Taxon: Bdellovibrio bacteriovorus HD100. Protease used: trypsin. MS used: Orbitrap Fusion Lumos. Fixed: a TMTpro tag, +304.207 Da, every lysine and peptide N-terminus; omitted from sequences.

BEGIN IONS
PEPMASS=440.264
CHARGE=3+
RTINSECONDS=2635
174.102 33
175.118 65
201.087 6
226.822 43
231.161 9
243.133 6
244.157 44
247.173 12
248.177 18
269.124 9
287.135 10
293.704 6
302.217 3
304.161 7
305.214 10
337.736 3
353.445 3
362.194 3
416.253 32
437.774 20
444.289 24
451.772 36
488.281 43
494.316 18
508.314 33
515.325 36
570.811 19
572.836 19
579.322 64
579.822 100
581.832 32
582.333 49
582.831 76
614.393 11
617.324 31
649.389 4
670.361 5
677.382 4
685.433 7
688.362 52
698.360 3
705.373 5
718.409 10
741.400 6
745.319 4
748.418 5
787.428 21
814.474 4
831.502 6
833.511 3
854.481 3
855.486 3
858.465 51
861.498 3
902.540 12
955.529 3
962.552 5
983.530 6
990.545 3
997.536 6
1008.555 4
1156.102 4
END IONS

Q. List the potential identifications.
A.
1) RAVAEALER	firm, 99%

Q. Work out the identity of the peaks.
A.
| m/z | ion |
|---|---|
| 175.118 | y1 |
| 201.087 | int(AE) |
| 231.161 | b1^2 |
| 243.133 | int(LE) |
| 287.135 | y2-NH3 |
| 304.161 | y2 |
| 305.214 | whole tag |
| 416.253 | b5^2 |
| 451.772 | b6^2 |
| 488.281 | y4 |
| 508.314 | b7^2 |
| 515.325 | b2-NH3 |
| 572.836 | b8^2 |
| 614.393 | b3-NH3 |
| 617.324 | y5 |
| 685.433 | b4-NH3 |
| 688.362 | y6 |
| 787.428 | y7 |
| 814.474 | b5-NH3 |
| 831.502 | b5 |
| 858.465 | y8 |
| 902.540 | b6 |

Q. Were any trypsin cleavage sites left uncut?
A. Count: 1. Location: after R1.